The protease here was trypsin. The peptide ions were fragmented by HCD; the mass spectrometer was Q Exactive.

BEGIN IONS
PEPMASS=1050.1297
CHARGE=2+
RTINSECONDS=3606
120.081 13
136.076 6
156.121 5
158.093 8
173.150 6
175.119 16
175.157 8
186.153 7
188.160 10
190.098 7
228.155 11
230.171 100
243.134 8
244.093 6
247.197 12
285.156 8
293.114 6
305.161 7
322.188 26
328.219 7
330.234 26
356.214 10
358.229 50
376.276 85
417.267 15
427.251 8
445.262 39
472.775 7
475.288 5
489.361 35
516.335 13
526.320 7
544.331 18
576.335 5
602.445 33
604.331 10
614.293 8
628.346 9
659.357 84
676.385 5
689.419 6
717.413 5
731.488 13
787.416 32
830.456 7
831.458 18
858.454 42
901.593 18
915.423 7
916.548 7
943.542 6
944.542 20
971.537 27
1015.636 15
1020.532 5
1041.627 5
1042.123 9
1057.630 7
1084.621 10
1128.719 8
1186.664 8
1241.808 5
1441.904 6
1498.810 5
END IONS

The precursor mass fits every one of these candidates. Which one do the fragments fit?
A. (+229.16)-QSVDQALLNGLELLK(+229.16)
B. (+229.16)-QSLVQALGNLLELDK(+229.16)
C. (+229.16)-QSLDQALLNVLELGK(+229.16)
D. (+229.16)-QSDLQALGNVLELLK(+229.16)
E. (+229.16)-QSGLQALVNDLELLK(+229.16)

Answer: A ((+229.16)-QSVDQALLNGLELLK(+229.16)).

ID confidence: 99%
Ion assignments:
230.171: tag ion
243.134: int LE
244.093: int DQ
285.156: int LNG
330.234: a1
358.229: b1
376.276: y1
417.267: a2
427.251: b2-H2O
445.262: b2
489.361: y2
516.335: a3
526.320: b3-H2O
544.331: b3
602.445: y3
659.357: b4
731.488: y4
787.416: b5
830.456: a6
858.454: b6
901.593: y6
943.542: a7
971.537: b7
1015.636: y7
1084.621: b8
1128.719: y8
1241.808: y9